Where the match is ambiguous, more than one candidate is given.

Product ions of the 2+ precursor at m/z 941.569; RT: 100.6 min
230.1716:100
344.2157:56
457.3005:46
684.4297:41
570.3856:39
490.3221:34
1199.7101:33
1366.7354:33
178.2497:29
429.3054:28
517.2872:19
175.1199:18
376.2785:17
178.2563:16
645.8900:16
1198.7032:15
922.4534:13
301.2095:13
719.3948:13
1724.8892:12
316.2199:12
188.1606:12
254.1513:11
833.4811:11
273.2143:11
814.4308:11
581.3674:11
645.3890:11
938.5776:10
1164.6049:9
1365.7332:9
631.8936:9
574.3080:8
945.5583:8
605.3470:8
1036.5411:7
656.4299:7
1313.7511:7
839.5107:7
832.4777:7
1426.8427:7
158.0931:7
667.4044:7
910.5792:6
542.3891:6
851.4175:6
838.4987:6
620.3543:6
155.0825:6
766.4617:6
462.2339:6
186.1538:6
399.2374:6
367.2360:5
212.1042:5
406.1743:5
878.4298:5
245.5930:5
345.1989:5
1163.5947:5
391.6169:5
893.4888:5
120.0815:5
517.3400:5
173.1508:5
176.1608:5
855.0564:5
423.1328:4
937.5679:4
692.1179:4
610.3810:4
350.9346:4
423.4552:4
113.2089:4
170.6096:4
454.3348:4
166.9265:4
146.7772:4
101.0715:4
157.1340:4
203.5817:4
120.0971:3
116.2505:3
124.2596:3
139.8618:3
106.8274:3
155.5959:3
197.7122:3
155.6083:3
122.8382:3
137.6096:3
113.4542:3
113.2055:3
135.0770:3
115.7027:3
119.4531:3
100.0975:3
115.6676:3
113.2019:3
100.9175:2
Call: (+229.16)-NLLNPGVIINDNK(+229.16)
Probability: 0.99
Close rivals: none close
PTMs: a TMT 6/10/11-plex tag on the N-terminus and a TMT 6/10/11-plex tag on K13 | Calculated monoisotopic mass: 1881.1089 Da | Intensity explained: 45% | Bonds covered: 11 of 12 | Source protein: D-lactate dehydrogenase (cytochrome) (Dhaf_3228, B8G1J4) | Position in protein: 541-553 | Species: Desulfitobacterium hafniense | Observed mass: 1881.123 Da | Termini: one end was not made by the enzyme
Fragment ions: 230.1716 [whole tag], 344.2157 [b1], 457.3005 [b2], 684.4297 [b4], 570.3856 [b3], 490.3221 [y2], 429.3054 [a2], 376.2785 [y1], 1198.7032 [y9], 719.3948 [y4], 316.2199 [a1], 254.1513 [PGV internal], 945.5583 [y6], 605.3470 [y3], 656.4299 [a4], 832.4777 [y5], 667.4044 [b4-NH3], 542.3891 [a3], 838.4987 [b6], 367.2360 [PGVI internal], 937.5679 [b7]

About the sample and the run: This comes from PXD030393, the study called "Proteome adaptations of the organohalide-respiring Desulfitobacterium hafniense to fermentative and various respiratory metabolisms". Biological source: Desulfitobacterium hafniense DCB-2. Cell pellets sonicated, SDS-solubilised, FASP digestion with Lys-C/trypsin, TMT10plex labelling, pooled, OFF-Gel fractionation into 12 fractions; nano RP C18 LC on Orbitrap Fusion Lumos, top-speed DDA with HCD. The sample: strain: DCB-2; material: cells; extract: OFF-Gel peptide fraction; fraction: 07. Cleaved with trypsin. MS instrument: Orbitrap Fusion Lumos | fragmentation: HCD.